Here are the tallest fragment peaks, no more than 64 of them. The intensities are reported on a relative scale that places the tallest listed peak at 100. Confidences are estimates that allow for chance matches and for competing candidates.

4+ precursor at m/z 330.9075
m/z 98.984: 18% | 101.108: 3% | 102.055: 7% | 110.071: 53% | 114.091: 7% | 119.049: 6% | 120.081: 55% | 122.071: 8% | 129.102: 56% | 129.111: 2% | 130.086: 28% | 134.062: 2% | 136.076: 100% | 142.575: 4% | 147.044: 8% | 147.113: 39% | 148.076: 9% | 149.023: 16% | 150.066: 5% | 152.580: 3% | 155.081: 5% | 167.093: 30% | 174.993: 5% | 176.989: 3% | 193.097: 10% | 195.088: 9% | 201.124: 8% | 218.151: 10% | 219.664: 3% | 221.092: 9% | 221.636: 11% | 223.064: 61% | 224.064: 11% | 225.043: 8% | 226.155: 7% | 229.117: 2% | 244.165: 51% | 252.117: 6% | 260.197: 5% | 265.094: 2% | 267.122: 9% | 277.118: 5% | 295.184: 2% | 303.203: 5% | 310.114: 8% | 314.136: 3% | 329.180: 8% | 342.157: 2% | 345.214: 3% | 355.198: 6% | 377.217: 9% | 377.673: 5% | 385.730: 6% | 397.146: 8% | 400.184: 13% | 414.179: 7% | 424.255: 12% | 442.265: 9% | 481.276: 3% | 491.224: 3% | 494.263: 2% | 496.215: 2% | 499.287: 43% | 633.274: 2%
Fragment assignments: 101.108 = immonium K | 102.055 = immonium E | 110.071 = immonium H | 120.081 = immonium F | 129.102 = y1-H2O | 130.086 = y1-NH3 | 147.113 = y1 | 167.093 = a1 | 201.124 = y2-NH3 | 218.151 = y2 | 310.114 = b2 | 329.180 = y3-H2O | 342.157 = internal-GHF | 397.146 = b3 | 414.179 = b7(2+) | 494.263 = y4 | 496.215 = b4 | 633.274 = b5
Assignment: H[Carbamidomethyl]DSVHGHFEAK
Estimated confidence: more likely than not, 65%
Next best: [Carbamidomethyl]-HDSVHGHFEAK [less likely, 20%]; HD[Carbamidomethyl]SVHGHFEAK [less likely, 5%]
The site of the modification is ambiguous.
Precursor neutral mass: 1319.601 Da

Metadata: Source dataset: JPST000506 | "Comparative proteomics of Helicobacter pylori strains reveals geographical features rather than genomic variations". Conditions of this sample: organism: Helicobacter pylori. Digestion was done with trypsin.